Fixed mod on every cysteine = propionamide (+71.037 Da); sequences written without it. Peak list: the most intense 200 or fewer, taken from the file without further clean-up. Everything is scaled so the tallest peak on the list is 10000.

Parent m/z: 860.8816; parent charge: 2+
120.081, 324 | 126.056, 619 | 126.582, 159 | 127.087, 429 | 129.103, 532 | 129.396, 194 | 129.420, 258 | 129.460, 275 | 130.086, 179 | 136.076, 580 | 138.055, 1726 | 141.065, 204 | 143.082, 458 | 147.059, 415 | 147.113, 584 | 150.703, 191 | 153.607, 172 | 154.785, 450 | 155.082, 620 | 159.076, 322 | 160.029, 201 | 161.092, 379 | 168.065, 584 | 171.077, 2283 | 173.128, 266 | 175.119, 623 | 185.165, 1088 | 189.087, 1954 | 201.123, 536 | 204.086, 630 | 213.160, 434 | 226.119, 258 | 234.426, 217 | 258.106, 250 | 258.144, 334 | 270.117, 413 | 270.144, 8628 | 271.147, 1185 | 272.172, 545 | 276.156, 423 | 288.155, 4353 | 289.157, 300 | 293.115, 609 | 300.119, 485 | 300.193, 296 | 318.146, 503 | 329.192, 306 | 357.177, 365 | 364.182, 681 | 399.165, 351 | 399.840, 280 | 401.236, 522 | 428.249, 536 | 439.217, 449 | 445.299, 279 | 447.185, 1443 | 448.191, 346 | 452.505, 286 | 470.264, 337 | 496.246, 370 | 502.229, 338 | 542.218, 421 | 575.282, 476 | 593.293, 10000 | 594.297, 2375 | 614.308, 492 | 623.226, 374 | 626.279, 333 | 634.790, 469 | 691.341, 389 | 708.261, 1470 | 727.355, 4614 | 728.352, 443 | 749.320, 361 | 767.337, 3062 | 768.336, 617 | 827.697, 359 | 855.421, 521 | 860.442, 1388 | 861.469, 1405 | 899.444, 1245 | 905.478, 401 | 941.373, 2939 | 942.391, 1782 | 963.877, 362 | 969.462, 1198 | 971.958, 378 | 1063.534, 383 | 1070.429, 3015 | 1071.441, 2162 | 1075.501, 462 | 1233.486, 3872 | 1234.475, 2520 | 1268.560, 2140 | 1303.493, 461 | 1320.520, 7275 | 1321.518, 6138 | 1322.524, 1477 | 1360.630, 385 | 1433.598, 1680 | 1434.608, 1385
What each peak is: 147.113 -> y1 +K, 276.156 -> y2 +E, 439.217 -> y3 +Y, 496.246 -> y4 +G, 593.293 -> y5 +P, 767.337 -> y6 +C, 941.373 -> y7 +C, 1070.429 -> y8 +E, 1233.486 -> y9 +Y, 1320.520 -> y10 +S, 1433.598 -> y11 +I, 189.087 -> b2 +ST, 288.155 -> b3 +V, 401.236 -> b4 +I, 129.103 -> y1-H2O, 130.086 -> y1-NH3, 258.144 -> y2-H2O, 575.282 -> y5-H2O, 749.320 -> y6-H2O, 1303.493 -> y10-NH3, 171.077 -> b2-H2O, 270.144 -> b3-H2O, 470.264 -> b5-H2O, 161.092 -> a2, 127.087 -> int(PG-CO), 155.082 -> int(PG), 173.128 -> int(TV-CO), 185.165 -> int(VI-CO), 201.123 -> int(TV), 213.160 -> int(VI), 293.115 -> int(YE), 300.193 -> int(VIS), 318.146 -> int(PGY), 447.185 -> int(PGYE), 136.076 -> Y immonium, 271.147 -> b3-H2O 13C, 289.157 -> b3 13C, 448.191 -> int(PGYE) 13C, 594.297 -> y5 13C, 768.336 -> y6 13C, 1071.441 -> y8 13C, 1321.518 -> y10 13C, 1322.524 -> y10 13C2, 1434.608 -> y11 13C
Ranked matches: {"STVISYECCPGYEK": 0.99}
Intensity explained: 67% | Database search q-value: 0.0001 | Source protein: Transforming growth factor-beta-induced protein ig-h3 (TGFBI, Q15582) | Location: 77-90 | Taxon: Homo sapiens | Precursor neutral mass: 1719.749 Da | Residues whose order the peaks leave open: S1-T2

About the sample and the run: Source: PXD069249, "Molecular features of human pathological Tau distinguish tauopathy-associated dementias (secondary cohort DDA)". The sample under study is from Homo sapiens. Brain homogenised, sarkosyl-insoluble fraction isolated, FASP digestion with trypsin, C18 desalting; nanoLC (120 min gradient, C18) on Q Exactive, label-free DDA with HCD. Conditions of this sample: material: brain tissue, Brodmann area 39; extract: sarkosyl-insoluble fraction; clinical group: progressive supranuclear palsy. The peptides result from digestion with trypsin. Spectra from Q Exactive HF, fragmentation method HCD.